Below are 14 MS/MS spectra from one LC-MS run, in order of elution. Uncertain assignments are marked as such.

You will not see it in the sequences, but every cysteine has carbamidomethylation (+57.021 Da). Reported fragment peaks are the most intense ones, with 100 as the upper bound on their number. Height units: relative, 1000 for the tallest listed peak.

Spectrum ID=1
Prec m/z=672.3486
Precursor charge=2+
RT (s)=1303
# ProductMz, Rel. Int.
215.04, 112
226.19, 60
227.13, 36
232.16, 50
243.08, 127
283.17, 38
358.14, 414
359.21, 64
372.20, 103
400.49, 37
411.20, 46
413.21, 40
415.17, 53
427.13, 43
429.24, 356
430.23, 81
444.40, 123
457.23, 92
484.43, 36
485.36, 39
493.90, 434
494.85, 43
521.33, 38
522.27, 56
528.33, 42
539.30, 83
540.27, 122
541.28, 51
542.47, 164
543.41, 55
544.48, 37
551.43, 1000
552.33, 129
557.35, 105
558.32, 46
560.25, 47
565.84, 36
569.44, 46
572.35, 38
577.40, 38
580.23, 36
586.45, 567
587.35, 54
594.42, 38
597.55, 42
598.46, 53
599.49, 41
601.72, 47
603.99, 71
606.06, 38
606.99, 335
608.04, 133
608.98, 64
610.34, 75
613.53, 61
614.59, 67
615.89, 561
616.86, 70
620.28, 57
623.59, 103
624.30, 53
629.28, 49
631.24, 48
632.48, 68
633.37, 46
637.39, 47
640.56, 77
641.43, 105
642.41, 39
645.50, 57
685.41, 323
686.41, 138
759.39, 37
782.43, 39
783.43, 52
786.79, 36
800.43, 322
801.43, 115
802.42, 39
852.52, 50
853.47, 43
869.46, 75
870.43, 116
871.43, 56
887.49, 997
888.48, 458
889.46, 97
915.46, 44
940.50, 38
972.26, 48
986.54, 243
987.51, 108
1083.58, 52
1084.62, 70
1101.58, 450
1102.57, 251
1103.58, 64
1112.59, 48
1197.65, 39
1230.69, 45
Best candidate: IEDVSDQQGPKK
Confidence: fairly confident
Modified residues: none
Chemical formula: C56H94N16O22
Explained intensity: 70%
From protein: DUF1410 domain-containing protein (mhp446, Q600K9)
Measured neutral mass: 1342.683 Da
Assigned peaks: 551.43 is y10++, 887.49 is y8, 615.89 is y11++, 888.48 is y8 13C, 1101.58 is y10, 493.90 is y9++, 358.14 is b3, 429.24 is y4, 606.99 is y11-H2O++, 685.41 is y6, 800.43 is y7, 1102.57 is y10 13C, 986.54 is y9, 542.47 is y10-H2O++, 686.41 is y6 13C, 243.08 is b2, 444.40 is y8++, 540.27 is y5-NH3, 870.43 is y8-NH3, 801.43 is y7 13C, 215.04 is a2, 987.51 is y9 13C, 557.35 is y5, 641.43 is b6-H2O, 372.20 is y3, 457.23 is b4, 539.30 is y5-H2O, 430.23 is y4 13C, 869.46 is y8-H2O, 1084.62 is y10-NH3, 359.21 is b3 13C, 871.43 is y8-NH3 13C, 1083.58 is y10-H2O, 783.43 is y7-NH3, 541.28 is y5-NH3 13C, 558.32 is y5 13C, 1230.69 is y11, 915.46 is b8, 782.43 is y7-H2O, 1197.65 is b11, 642.41 is b6-H2O 13C, 759.39 is a7

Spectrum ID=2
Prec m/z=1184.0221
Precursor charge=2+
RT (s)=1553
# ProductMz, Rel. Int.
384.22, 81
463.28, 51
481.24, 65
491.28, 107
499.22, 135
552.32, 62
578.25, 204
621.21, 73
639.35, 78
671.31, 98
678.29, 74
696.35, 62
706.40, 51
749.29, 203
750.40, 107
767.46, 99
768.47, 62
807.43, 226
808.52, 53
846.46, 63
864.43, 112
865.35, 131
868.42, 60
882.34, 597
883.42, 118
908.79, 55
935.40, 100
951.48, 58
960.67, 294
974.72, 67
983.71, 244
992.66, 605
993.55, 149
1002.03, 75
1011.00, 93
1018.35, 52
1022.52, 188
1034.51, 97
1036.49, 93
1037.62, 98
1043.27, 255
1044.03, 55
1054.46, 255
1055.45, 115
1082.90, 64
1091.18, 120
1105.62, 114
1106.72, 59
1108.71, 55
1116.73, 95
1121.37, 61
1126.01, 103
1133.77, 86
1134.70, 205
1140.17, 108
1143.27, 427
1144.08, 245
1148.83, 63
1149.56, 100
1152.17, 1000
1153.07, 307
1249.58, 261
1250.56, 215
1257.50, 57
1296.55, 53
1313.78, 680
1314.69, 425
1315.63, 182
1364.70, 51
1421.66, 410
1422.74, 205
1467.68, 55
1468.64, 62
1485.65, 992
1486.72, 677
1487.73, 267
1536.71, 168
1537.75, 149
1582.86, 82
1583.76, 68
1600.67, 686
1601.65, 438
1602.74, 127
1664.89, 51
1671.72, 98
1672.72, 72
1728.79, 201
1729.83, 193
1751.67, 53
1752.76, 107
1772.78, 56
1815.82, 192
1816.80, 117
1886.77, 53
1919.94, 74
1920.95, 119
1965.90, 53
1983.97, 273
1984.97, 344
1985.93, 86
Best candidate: unknown
Measured neutral mass: 2366.030 Da

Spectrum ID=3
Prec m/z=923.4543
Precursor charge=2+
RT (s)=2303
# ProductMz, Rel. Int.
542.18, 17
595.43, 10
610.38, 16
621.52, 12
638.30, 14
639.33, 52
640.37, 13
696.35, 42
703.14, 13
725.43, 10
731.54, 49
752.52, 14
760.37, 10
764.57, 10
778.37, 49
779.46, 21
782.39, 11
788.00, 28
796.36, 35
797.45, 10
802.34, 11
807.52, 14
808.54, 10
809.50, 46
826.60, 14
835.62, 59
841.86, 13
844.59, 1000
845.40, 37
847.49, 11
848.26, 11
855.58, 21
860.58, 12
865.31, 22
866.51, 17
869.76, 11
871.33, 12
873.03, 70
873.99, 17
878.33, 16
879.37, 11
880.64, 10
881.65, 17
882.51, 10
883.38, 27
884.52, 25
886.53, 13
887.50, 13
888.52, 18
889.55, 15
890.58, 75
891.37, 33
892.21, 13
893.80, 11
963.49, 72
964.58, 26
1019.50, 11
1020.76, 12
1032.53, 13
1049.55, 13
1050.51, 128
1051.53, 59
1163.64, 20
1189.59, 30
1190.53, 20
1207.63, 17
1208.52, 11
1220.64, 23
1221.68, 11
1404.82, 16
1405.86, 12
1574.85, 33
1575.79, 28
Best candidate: none found
Measured neutral mass: 1844.894 Da

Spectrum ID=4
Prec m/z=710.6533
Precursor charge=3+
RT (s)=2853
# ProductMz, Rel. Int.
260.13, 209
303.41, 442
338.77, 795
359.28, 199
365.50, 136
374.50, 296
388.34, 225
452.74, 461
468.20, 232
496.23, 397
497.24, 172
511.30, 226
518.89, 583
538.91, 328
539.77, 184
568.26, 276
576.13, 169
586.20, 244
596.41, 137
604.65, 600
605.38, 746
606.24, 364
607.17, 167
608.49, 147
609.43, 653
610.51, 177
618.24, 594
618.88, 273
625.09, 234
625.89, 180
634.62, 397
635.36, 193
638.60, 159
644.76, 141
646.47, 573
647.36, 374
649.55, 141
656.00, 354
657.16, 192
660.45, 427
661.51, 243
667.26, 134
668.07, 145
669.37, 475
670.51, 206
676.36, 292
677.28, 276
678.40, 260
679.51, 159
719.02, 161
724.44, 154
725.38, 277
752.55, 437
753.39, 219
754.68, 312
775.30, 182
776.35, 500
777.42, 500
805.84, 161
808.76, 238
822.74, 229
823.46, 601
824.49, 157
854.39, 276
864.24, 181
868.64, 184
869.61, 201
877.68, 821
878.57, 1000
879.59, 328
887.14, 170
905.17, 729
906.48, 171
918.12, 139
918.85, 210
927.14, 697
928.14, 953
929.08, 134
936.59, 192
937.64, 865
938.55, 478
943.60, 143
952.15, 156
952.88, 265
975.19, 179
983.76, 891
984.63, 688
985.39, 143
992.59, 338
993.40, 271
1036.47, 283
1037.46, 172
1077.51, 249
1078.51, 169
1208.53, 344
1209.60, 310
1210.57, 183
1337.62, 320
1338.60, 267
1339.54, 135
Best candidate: no peptide assigned
Measured neutral mass: 2128.938 Da

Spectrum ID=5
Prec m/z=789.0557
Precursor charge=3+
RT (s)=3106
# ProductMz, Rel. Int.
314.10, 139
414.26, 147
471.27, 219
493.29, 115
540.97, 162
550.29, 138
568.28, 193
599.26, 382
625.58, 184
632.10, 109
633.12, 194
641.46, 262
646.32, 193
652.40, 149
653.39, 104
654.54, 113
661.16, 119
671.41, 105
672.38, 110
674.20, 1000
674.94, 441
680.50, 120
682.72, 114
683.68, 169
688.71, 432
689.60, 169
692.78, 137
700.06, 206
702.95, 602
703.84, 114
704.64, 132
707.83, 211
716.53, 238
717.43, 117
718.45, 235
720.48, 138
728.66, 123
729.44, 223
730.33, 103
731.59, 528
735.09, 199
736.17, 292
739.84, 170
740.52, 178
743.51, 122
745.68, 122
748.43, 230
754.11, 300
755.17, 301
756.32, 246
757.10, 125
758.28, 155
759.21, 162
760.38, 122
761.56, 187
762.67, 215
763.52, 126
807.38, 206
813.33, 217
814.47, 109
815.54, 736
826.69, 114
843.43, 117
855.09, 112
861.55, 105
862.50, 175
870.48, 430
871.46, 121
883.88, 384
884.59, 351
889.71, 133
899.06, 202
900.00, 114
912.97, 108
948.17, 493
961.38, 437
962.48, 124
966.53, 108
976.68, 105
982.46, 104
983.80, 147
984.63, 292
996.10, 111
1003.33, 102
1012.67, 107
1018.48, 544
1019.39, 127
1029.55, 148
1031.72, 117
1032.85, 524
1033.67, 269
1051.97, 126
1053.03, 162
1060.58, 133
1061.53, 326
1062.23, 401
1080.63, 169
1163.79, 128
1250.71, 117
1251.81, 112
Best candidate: no peptide assigned
Measured neutral mass: 2364.145 Da

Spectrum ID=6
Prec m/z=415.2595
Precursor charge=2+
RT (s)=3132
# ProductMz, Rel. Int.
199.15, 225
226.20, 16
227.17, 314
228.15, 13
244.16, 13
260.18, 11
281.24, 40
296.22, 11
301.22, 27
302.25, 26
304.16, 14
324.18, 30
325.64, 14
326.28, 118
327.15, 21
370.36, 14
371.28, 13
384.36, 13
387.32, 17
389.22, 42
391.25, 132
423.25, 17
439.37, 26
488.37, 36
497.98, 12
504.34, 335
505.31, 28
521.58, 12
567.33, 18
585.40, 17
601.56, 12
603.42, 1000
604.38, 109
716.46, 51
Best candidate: ILVLSER
Confidence: fairly confident
Modified residues: none
Chemical formula: C37H68N10O11
Explained intensity: 84%
From protein: Glyceraldehyde-3-phosphate dehydrogenase (gap, Q602B4)
Measured neutral mass: 828.504 Da
Assigned peaks: 603.42 is y5, 504.34 is y4, 227.17 is b2, 199.15 is a2, 391.25 is y3, 326.28 is b3, 604.38 is y5 13C, 716.46 is y6, 505.31 is y4 13C, 439.37 is b4

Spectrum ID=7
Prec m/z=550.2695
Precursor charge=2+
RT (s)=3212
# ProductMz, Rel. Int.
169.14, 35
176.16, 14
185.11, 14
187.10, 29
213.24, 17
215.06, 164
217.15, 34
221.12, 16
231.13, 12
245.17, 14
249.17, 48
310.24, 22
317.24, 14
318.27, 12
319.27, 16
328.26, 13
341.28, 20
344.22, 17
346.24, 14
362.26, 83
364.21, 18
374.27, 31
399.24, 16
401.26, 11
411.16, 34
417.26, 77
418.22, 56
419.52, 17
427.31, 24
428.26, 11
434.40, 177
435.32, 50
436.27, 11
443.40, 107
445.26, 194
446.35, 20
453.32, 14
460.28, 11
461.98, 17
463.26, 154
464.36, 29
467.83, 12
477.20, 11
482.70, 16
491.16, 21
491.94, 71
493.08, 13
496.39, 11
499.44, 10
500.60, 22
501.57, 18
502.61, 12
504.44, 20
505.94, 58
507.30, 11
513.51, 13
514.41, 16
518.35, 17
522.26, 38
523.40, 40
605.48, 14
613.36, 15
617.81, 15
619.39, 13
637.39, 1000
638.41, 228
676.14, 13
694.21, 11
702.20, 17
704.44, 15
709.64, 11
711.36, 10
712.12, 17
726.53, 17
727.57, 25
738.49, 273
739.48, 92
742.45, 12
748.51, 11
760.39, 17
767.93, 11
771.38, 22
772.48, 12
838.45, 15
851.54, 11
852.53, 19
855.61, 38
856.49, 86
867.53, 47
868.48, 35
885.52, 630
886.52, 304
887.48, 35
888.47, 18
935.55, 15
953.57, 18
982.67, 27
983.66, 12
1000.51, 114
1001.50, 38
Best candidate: VDFTPETYK
Confidence: fairly confident
Modified residues: none
Chemical formula: C51H74N10O17
Explained intensity: 69%
From protein: DUF1410 domain-containing protein (mhp446, Q600K9)
Measured neutral mass: 1098.524 Da
Assigned peaks: 637.39 is y5, 885.52 is y7, 886.52 is y7 13C, 738.49 is y6, 638.41 is y5 13C, 445.26 is b4-H2O, 434.40 is y7-H2O++, 215.06 is b2, 463.26 is b4, 1000.51 is y8, 443.40 is y7++, 739.48 is y6 13C, 362.26 is b3, 867.53 is y7-H2O, 1001.50 is y8 13C, 522.26 is y4-H2O, 411.16 is y3, 464.36 is b4 13C, 187.10 is a2, 310.24 is y2, 446.35 is b4-H2O 13C

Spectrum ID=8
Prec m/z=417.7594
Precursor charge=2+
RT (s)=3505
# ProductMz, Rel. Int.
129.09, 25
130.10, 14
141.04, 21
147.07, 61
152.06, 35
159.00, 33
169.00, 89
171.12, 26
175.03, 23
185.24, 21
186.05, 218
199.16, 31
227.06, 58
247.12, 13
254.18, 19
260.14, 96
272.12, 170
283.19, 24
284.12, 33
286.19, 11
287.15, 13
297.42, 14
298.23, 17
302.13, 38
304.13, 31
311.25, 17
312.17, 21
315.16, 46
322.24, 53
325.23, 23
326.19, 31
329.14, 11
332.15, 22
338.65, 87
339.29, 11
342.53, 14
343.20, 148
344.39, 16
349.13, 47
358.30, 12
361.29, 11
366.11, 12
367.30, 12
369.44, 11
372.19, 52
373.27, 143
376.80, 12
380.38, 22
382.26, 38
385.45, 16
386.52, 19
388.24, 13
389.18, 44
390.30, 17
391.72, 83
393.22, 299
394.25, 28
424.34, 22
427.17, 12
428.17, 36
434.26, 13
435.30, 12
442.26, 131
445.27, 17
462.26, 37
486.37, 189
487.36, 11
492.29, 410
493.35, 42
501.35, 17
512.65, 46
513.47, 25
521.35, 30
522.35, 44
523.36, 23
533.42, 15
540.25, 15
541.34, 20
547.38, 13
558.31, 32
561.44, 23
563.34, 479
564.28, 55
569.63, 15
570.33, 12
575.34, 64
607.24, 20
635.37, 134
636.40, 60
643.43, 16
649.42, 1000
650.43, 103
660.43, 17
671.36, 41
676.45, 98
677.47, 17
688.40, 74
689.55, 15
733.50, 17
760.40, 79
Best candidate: GQYLILK
Confidence: fairly confident
Modified residues: none
Chemical formula: C40H67N9O10
Explained intensity: 37%
From protein: Glycerol-3-phosphate dehydrogenase (glpD, Q5ZZV1)
Measured neutral mass: 833.504 Da
Assigned peaks: 649.42 is y5, 186.05 is b2, 486.37 is y4, 373.27 is y3, 650.43 is y5 13C, 260.14 is y2, 169.00 is b2-NH3, 688.40 is b6, 575.34 is b5, 147.07 is y1, 349.13 is b3, 671.36 is b6-NH3, 462.26 is b4, 558.31 is b5-NH3, 129.09 is y1-H2O, 332.15 is b3-NH3, 689.55 is b6 13C, 487.36 is y4 13C

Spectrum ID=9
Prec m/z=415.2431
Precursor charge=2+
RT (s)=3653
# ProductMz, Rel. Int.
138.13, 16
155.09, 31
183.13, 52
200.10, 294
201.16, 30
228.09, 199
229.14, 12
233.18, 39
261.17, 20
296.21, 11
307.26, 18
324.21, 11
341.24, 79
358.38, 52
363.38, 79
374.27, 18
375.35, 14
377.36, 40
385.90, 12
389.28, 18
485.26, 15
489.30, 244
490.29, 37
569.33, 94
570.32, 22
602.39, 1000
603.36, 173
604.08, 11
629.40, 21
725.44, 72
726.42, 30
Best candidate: NLLDNIK
Confidence: leaning
Other possibilities: NIIDNLK - doubtful
Measured neutral mass: 828.472 Da
Assigned peaks, taking the likeliest candidate: 602.39 is y5, 200.10 is a2, 489.30 is y4, 228.09 is b2, 603.36 is y5 13C, 341.24 is b3, 358.38 is y6++, 490.29 is y4 13C, 570.32 is b5, 374.27 is y3, 324.21 is b3-NH3

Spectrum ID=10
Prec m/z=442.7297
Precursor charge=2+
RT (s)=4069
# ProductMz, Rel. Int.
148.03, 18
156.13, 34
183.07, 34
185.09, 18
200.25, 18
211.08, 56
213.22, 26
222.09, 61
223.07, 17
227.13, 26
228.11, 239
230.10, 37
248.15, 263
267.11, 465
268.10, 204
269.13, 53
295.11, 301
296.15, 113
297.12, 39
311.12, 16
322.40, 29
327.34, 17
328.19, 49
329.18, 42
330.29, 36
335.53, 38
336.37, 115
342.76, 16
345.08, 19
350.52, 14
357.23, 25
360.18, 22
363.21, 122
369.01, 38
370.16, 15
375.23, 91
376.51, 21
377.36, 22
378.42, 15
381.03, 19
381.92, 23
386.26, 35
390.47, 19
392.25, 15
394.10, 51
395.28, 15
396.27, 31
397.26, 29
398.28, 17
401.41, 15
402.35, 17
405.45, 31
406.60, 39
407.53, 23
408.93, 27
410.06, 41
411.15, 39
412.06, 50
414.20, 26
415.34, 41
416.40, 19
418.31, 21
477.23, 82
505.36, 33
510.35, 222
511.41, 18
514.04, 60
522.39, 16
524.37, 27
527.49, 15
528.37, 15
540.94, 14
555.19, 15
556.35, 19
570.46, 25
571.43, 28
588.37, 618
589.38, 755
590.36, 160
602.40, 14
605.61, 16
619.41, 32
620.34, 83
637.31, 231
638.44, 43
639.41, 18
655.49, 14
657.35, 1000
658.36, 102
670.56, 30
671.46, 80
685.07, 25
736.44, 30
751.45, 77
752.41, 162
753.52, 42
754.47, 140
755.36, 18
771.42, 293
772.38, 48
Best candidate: INFFDTK
Confidence: fairly confident
Modified residues: none
Chemical formula: C42H61N9O12
Explained intensity: 36%
From protein: DNA topoisomerase (ATP-hydrolyzing) (parE, Q602B5)
Measured neutral mass: 883.445 Da
Assigned peaks: 657.35 is y5, 771.42 is y6, 248.15 is y2, 228.11 is b2, 637.31 is b5, 510.35 is y4, 363.21 is y3, 658.36 is y5 13C, 375.23 is b3, 620.34 is b5-NH3, 211.08 is b2-NH3, 772.38 is y6 13C, 638.44 is b5 13C, 505.36 is b4-NH3, 357.23 is b3-H2O, 511.41 is y4 13C

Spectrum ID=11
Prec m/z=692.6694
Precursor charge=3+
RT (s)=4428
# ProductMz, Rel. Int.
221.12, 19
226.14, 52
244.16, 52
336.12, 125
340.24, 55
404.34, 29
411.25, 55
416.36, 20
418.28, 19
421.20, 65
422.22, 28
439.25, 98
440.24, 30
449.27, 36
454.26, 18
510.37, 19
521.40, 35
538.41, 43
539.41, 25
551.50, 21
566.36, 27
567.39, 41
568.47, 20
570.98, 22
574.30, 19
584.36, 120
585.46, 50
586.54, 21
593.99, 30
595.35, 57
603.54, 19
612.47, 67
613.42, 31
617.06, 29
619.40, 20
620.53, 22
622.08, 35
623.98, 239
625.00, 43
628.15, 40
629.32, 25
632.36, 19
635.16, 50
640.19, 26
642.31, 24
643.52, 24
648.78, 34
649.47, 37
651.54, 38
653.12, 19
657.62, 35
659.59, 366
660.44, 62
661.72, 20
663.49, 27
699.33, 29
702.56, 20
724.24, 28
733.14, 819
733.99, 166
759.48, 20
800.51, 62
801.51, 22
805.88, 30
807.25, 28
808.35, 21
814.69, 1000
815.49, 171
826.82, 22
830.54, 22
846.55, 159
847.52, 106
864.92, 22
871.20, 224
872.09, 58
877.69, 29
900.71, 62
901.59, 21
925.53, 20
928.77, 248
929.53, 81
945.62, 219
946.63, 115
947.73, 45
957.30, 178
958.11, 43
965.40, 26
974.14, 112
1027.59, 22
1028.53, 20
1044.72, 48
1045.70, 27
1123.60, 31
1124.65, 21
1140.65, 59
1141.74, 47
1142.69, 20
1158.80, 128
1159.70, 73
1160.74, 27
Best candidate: YGDLYFAGSSNLEQIRDK
Confidence: fairly confident
Modified residues: none
Chemical formula: C92H138N24O31
Explained intensity: 48%
From protein: Helicase/UvrB N-terminal domain-containing protein (mhp331, Q600X2)
Measured neutral mass: 2074.986 Da
Assigned peaks: 814.69 is y14++, 733.14 is y13++, 659.59 is y5 or y12++, 928.77 is y16++, 623.98 is y11++, 871.20 is y15++, 957.30 is y17++, 336.12 is b3, 584.36 is a5, 612.47 is b5, 449.27 is b4, 613.42 is b5 13C, 830.54 is b7, 759.48 is b6

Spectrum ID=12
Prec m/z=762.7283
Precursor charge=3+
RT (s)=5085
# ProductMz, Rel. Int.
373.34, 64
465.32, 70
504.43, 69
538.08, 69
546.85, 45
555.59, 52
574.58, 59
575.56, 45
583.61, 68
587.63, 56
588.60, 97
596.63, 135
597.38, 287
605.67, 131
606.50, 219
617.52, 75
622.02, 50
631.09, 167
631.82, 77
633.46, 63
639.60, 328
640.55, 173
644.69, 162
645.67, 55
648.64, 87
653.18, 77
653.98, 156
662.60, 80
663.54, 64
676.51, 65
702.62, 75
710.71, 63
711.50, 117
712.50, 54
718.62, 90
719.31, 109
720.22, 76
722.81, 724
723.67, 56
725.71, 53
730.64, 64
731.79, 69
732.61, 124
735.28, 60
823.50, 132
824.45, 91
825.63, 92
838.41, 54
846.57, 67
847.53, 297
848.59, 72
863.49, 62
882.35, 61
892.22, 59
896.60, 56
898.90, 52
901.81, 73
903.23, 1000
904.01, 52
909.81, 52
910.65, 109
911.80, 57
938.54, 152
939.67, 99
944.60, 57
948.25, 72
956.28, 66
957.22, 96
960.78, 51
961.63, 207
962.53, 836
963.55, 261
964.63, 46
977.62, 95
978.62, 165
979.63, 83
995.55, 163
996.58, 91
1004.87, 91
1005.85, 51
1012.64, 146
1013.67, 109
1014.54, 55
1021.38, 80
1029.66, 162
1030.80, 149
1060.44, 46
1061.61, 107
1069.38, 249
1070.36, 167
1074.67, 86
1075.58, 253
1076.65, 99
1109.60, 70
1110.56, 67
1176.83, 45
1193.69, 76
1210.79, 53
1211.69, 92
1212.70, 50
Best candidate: none found
Measured neutral mass: 2285.163 Da

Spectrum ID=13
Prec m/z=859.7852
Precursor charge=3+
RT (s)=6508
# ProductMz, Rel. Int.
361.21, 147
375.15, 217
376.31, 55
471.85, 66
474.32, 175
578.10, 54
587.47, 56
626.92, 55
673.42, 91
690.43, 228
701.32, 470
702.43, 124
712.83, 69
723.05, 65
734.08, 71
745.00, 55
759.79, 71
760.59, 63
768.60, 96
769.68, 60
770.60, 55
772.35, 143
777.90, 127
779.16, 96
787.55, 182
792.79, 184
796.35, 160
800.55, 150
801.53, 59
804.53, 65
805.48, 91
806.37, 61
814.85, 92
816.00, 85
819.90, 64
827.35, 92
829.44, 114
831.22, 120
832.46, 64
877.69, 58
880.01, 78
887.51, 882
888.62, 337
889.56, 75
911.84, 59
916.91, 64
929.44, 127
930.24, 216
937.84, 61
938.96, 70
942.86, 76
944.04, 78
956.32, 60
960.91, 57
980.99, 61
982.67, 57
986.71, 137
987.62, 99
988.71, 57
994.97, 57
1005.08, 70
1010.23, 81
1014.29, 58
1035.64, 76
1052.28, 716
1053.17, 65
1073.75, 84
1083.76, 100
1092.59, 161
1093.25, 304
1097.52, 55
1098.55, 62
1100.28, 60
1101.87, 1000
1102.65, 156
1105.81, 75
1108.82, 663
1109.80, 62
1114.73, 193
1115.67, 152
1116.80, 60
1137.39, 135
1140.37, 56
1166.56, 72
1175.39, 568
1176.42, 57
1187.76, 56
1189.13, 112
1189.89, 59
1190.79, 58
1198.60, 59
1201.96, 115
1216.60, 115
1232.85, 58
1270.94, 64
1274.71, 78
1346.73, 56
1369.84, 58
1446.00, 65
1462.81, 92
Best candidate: NIFPAFDPLVSTSNSVSVNIIGER isolated at M+1
Confidence: fairly confident
Modified residues: none
Chemical formula: C115H182N30O37
Explained intensity: 57%
Measured neutral mass: 2576.334 Da (M+1 peak)
Assigned peaks: 1101.87 is y21++, 887.51 is y8, 1052.28 is b20++, 1108.82 is b21++, 1175.39 is y22++, 701.32 is y6, 888.62 is y8 13C, 690.43 is b6, 375.15 is b3, 1114.73 is b10, 474.32 is y4, 1092.59 is y21-H2O++, 796.35 is b15++, 1115.67 is b10 13C, 800.55 is y7, 361.21 is y3, 986.71 is y9 or b19-H2O++, 1137.39 is b22++, 702.43 is y6 13C, 1201.96 is b23++, 1462.81 is y14, 673.42 is b6-NH3, 805.48 is b7, 1073.75 is y10, 1274.71 is y12, 944.04 is y18++, 806.37 is b7 13C, 801.53 is y7 13C, 1187.76 is y11, 587.47 is y5, 376.31 is b3 13C

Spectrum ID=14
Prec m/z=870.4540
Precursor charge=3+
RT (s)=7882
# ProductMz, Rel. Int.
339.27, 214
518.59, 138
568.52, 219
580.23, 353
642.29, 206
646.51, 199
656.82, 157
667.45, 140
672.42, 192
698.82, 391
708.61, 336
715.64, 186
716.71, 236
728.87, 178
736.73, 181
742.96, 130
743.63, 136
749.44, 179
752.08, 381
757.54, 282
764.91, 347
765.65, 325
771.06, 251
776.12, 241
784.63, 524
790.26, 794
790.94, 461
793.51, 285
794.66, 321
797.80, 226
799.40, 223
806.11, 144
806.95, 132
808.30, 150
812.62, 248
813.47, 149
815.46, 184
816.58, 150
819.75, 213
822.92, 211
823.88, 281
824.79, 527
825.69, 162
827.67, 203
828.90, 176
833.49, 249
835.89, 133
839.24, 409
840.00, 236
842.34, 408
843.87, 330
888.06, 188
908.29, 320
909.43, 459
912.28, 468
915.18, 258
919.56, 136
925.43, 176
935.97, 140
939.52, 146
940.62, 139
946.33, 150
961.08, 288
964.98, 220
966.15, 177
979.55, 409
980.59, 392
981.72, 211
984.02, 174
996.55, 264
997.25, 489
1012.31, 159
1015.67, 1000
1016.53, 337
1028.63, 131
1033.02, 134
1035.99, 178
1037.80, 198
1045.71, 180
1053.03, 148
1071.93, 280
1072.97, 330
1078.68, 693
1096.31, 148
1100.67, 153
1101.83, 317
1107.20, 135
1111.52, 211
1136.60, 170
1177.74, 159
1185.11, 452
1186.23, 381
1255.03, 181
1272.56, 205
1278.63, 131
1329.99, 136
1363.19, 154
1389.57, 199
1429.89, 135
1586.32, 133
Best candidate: unknown
Measured neutral mass: 2608.340 Da

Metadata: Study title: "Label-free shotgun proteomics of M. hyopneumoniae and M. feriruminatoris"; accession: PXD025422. Organisms in this study: Mesomycoplasma hyopneumoniae 232 and Mycoplasma feriruminatoris. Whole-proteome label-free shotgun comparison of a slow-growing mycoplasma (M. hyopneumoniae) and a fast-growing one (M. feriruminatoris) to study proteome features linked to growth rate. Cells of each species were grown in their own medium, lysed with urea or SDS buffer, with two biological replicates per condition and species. Conditions of this sample: strain: 232; material: cells; medium: Hayflick medium without glucose with 0.5% sodium pyruvate; time: 48 h growth. The protein sample was treated with trypsin for digestion. The peptide ions were fragmented by CID; the mass spectrometer was LTQ Orbitrap Velos. Fragments were measured at unit resolution, so match them within 0.5 m/z.